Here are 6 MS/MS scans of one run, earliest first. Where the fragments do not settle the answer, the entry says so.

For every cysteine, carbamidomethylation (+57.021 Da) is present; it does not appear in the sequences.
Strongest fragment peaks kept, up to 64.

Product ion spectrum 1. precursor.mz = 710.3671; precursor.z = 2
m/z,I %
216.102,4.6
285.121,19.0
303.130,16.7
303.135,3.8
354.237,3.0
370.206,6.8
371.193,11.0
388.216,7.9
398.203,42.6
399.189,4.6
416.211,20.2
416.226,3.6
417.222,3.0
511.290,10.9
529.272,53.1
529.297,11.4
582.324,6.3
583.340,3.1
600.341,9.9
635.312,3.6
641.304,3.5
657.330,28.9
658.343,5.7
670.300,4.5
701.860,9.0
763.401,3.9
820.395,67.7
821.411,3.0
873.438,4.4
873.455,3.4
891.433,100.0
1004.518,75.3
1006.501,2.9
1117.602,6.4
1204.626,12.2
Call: TNSIIAYQPQER (0.99)
Modifications: none
Formula: C61H98N18O21
Theoretical neutral mass: 1418.7154 Da
Explained intensity: 88%
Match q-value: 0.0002
Observed mass: 1418.720 Da
What each peak is: {"529.272": "y4", "657.330": "y5", "820.395": "y6", "891.433": "y7", "1004.518": "y8", "1117.602": "y9", "1204.626": "y10", "216.102": "b2", "303.130": "b3", "416.211": "b4", "529.297": "b5", "600.341": "b6", "763.401": "b7", "285.121": "b3-18", "398.203": "b4-18", "399.189": "b4-17", "511.290": "b5-18", "582.324": "b6-18", "873.438": "b8-18", "701.860": "prec-17^2+"}

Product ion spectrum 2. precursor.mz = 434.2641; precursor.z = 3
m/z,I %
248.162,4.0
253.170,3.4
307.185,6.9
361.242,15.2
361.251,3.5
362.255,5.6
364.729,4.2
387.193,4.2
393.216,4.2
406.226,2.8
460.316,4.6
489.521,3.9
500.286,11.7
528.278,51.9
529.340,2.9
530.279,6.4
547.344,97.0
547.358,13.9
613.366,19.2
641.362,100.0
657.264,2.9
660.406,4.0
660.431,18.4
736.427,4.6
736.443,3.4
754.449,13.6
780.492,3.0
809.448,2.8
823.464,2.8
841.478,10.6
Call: LREELISVLTK (0.90)
Modifications: none
Formula: C58H105N15O18
Theoretical neutral mass: 1299.7762 Da
Explained intensity: 83%
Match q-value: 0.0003
Observed mass: 1299.770 Da
What each peak is: {"248.162": "y2", "361.242": "y3", "460.316": "y4", "547.344": "y5", "660.431": "y6", "528.278": "b4", "641.362": "b5", "754.449": "b6", "841.478": "b7", "529.340": "y5-18", "253.170": "b2-17", "736.443": "b6-18", "823.464": "b7-18", "500.286": "a4", "613.366": "a5"}

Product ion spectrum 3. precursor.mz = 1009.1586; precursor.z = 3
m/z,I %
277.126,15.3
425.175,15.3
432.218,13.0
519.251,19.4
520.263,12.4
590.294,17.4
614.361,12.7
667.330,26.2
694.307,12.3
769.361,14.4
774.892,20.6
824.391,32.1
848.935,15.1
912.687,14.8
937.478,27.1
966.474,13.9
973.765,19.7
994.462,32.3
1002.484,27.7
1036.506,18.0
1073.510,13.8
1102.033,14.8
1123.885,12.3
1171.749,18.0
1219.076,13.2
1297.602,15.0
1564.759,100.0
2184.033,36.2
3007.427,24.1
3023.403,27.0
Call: SVGDGQGDLYNLLEPAVDGSTIYAASAEGR (0.60)
Observed mass: 3024.454 Da
What each peak is: {"432.218": "y4", "519.251": "y5", "590.294": "y6", "824.391": "y8", "937.478": "y9", "1297.602": "y13", "1564.759": "y16", "2184.033": "b22-18"}

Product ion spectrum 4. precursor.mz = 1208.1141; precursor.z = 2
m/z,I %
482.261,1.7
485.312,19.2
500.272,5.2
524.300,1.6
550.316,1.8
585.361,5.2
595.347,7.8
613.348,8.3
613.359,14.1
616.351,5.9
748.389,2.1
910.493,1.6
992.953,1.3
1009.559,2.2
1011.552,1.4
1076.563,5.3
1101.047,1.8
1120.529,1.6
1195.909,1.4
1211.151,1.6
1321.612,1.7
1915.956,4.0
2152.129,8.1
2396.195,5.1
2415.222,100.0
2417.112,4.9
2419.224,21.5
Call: LTVADLPAEVSLSDADAMMPQLK (0.90)
Modifications: none
Formula: C104H175N25O36S2
Theoretical neutral mass: 2414.2073 Da
Explained intensity: 71%
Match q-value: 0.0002
Observed mass: 2414.214 Da
What each peak is: {"485.312": "y4", "616.351": "y5", "1915.956": "y18", "1101.047": "y21^2+", "500.272": "b5", "613.359": "b6", "910.493": "b9", "1009.559": "b10", "482.261": "b5-18", "595.347": "b6-18", "585.361": "a6", "2415.222": "prec"}

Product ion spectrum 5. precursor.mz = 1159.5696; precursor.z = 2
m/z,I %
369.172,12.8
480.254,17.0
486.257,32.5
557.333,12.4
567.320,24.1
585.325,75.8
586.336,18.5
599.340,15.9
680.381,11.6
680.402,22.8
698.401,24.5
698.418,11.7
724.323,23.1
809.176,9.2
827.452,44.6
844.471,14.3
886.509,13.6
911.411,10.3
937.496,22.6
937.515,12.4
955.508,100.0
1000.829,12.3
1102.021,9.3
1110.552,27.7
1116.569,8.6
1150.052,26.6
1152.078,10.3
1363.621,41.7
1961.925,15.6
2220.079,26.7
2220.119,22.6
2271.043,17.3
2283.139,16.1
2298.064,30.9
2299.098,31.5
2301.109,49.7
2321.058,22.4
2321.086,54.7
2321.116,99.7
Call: VSVAEVIEQPLNEWDEFTGR (0.90)
Modifications: none
Formula: C103H156N26O35
Theoretical neutral mass: 2317.1226 Da
Explained intensity: 42%
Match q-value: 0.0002
Observed mass: 2317.125 Da
What each peak is: {"480.254": "y4", "724.323": "y6", "1363.621": "y11", "1961.925": "y16", "486.257": "b5", "585.325": "b6", "698.401": "b7", "827.452": "b8", "955.508": "b9", "567.320": "b6-18", "680.402": "b7-18", "937.496": "b9-18"}

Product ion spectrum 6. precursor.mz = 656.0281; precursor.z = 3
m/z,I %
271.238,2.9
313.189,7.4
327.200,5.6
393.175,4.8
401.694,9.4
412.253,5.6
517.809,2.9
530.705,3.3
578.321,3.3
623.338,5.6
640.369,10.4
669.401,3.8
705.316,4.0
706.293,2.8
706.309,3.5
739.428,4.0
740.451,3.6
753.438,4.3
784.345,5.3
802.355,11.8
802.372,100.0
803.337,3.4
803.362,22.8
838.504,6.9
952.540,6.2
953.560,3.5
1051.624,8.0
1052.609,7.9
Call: ANILEVVVNVIPNTEGER (0.90)
Modifications: none
Formula: C85H144N24O29
Theoretical neutral mass: 1965.0531 Da
Explained intensity: 70%
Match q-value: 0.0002
Observed mass: 1965.062 Da
What each peak is: {"705.316": "y6", "802.372": "y7", "401.694": "y7^2+", "412.253": "b4", "640.369": "b6", "739.428": "b7", "838.504": "b8", "952.540": "b9", "1051.624": "b10", "784.345": "y7-18", "393.175": "y7-17^2+", "623.338": "b6-17", "313.189": "int(VVN)", "327.200": "int(NVI)"}

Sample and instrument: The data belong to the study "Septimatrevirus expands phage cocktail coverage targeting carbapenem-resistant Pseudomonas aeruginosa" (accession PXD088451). Protease: trypsin. Instrument of acquisition: timsTOF HT.